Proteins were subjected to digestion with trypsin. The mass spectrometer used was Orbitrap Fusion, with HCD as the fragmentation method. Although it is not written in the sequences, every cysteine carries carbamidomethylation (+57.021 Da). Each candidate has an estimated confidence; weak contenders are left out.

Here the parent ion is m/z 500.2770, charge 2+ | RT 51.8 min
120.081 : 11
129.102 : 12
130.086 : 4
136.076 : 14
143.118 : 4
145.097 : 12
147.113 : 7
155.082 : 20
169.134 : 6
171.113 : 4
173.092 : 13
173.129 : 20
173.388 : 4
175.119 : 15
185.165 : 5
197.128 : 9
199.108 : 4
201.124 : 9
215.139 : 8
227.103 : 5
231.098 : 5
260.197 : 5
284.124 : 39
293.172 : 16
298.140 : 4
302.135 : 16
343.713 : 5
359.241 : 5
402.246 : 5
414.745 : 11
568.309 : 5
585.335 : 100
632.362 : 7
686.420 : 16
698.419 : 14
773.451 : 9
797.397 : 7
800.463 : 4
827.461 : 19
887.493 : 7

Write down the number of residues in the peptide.
Residue count: 9.

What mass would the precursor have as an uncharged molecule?
The expression (m/z − 1.00728) × 2 evaluates to 998.539 Da.

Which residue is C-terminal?
Arginine (R)

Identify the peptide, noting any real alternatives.
ATEIPEAIR
Estimated confidence: 99%

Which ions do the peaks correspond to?
* 145.097 = a2
* 155.082 = b2-H2O
* 173.092 = b2
* 175.119 = y1
* 199.108 = PE-CO internal
* 227.103 = PE internal
* 231.098 = TE internal
* 284.124 = b3-H2O
* 293.172 = y5 2+
* 298.140 = PEA internal
* 302.135 = b3
* 359.241 = y3
* 568.309 = y5-NH3
* 585.335 = y5
* 698.419 = y6
* 827.461 = y7

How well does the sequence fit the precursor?
The expected m/z is 500.2771, making the error -0.2 ppm.

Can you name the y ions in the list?
y1, y3, y5, y6 and y7.